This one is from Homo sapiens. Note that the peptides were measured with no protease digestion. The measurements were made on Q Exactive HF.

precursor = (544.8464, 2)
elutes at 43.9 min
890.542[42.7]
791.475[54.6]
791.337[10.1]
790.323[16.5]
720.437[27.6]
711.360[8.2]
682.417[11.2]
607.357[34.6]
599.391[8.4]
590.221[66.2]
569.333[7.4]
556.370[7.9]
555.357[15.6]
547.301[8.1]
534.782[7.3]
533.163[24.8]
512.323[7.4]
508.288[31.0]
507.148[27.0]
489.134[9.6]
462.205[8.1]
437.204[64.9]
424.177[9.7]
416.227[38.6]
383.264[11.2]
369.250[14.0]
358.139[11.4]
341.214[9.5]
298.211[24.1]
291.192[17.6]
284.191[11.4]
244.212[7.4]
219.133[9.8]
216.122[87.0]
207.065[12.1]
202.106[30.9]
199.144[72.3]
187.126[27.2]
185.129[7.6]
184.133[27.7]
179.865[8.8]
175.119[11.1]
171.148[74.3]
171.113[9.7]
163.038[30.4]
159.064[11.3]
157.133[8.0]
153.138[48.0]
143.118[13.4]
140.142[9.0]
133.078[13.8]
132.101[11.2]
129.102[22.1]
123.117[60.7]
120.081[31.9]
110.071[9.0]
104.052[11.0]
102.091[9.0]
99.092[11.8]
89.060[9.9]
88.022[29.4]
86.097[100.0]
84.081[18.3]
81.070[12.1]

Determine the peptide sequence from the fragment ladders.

The uncharged mass of the precursor at m/z 544.8464 (2+) is 1087.678 Da.

y series (read from the C-terminus; start 19.018, water plus a proton):
y1 175.119: +156.101 = R
y? 508.288: +333.169 = a gap, left open
y? 607.357: +99.069 = V
y? 720.437: +113.080 = L/I
y? 791.475: +71.038 = A
y? 890.542: +99.067 = V
From the last y ion up to MH+: 198.14 = a gap consistent with V + V

We read the b series from the N-terminus, starting from a proton (1.007):
b2 199.144: +198.137 = a gap consistent with V + V
b3 298.211: +99.067 = V
b4 369.250: +71.039 = A

Sequence with mass gaps: <198.137>VALV<333.169>R. Read L as L or I.

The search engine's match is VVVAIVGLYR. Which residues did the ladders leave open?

198.137: VV, 198.137 by calculation
333.169: GLY, 333.169 by calculation
The whole peptide comes to 1087.675 Da, against 1087.678 measured.

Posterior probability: 0.99
Annotation: {"175.119": "y1", "508.288": "y4", "607.357": "y5", "720.437": "y6", "791.475": "y7", "890.542": "y8", "199.144": "b2", "298.211": "b3", "369.250": "b4", "171.148": "a2", "383.264": "internal VVAI", "86.097": "L/I immonium"}